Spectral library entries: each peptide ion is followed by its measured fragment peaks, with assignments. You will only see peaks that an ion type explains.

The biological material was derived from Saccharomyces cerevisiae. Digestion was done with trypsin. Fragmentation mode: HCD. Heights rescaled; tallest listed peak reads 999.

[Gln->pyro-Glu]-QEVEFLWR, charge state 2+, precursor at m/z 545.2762
102.056 = 331 Imm-E
120.081 = 534 Imm-F
159.093 = 176 Imm-W
175.120 = 735 y1
312.160 = 173 a3
340.152 = 278 b3
344.175 = 132 y2-NH3
361.202 = 454 y2
469.196 = 161 b4
474.284 = 507 y3
621.353 = 999 y4
732.386 = 257 y5-H2O
750.401 = 680 y5
849.468 = 122 y6
Probability: 99%

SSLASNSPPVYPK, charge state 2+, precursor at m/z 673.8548
129.103 = 249 y1-H2O
130.086 = 114 y1-NH3
136.077 = 100 Imm-Y
147.114 = 218 y1
175.072 = 225 b2
183.113 = 98 internal SL-H2O
201.125 = 108 internal SL
226.157 = 183 y2-H2O
244.167 = 835 y2
270.146 = 797 b3-H2O
288.157 = 447 b3
294.182 = 158 internal PPV
359.195 = 97 b4
381.219 = 97 internal SPPV
407.233 = 325 y3
457.247 = 241 internal PPVY
603.350 = 169 y5
700.407 = 999 y6
787.433 = 319 y7
901.485 = 175 y8
988.517 = 648 y9
1042.530 = 111 y10-NH3
1059.553 = 444 y10
Probability: 99%

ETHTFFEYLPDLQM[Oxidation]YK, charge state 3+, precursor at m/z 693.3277
101.071 = 112 Imm-Q
102.055 = 129 a1
110.072 = 112 Imm-H
120.081 = 406 Imm-F
129.103 = 189 y1-H2O
136.076 = 999 Imm-Y
147.114 = 118 y1
213.087 = 145 b2-H2O
423.723 = 107 y7-CH4SO 2+
455.726 = 323 y7 2+
457.217 = 180 y3
469.206 = 110 b4
598.264 = 160 b5-H2O
616.272 = 123 b5
634.357 = 124 y5-CH4SO
698.360 = 136 y5
813.392 = 130 y6
846.440 = 288 y7-CH4SO
874.384 = 123 b7-H2O
892.387 = 338 b7
910.436 = 460 y7
911.440 = 463 y7 iso1
1055.463 = 235 b8
Probability: 99%

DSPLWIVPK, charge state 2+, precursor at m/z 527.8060
129.103 = 252 y1-H2O
130.087 = 125 y1-NH3
147.113 = 322 y1
159.091 = 126 Imm-W
175.072 = 453 a2
203.067 = 133 b2
226.156 = 152 y2-H2O
244.167 = 999 y2
282.109 = 108 b3-H2O
343.238 = 162 y3
397.225 = 252 internal PLW
426.774 = 264 y7 2+
510.310 = 306 internal PLWI
518.789 = 118 p-H2O 2+
609.384 = 139 internal PLWIV
642.401 = 365 y5
755.495 = 147 y6
Probability: 90%